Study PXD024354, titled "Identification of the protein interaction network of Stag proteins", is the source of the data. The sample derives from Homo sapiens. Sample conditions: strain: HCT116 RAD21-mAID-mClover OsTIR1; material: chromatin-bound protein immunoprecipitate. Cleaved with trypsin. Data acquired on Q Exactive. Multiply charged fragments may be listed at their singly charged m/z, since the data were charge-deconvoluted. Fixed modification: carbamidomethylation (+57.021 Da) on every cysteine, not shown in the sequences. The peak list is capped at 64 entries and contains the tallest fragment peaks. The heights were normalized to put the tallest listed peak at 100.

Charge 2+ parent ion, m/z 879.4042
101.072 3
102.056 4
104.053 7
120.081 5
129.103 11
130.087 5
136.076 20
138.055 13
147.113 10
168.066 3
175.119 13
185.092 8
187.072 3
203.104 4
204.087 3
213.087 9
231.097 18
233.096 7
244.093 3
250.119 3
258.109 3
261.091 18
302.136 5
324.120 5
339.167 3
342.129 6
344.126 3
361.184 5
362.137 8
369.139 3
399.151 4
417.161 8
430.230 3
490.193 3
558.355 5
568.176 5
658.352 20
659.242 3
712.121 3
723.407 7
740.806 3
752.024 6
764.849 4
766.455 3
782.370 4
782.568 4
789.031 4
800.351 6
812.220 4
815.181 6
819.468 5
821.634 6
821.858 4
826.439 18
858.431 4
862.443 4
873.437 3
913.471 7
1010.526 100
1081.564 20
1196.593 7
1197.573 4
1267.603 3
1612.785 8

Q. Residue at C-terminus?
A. Arginine, written R.

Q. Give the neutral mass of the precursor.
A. That works out to 1756.794 Da: (m/z − 1.00728) × 2.

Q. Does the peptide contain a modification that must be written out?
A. No modifications to list.

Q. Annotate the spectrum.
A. {"y1": 175.119, "y3": 361.184, "y6": 658.352, "y8": 826.439, "y9": 913.471, "y10": 1010.526, "y11": 1081.564, "y12": 1196.593, "b2": 261.091, "b3": 362.137, "b3-18": 344.126, "b6-18": 659.242, "a2": 233.096, "PS internal": 185.092, "AD internal": 187.072, "ET-28 internal": 203.104, "ET-18 internal": 213.087, "ET internal": 231.097, "ADA internal": 258.109, "TEA internal": 302.136, "TEAD internal": 417.161, "Imm-E": 102.056, "Imm-M": 104.053}

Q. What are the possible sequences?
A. METEADAPSPAPSLGER (high)

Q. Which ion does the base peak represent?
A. The m/z 1010.526 peak is y10, meaning the last 10 residues (PSPAPSLGER), charge 1+.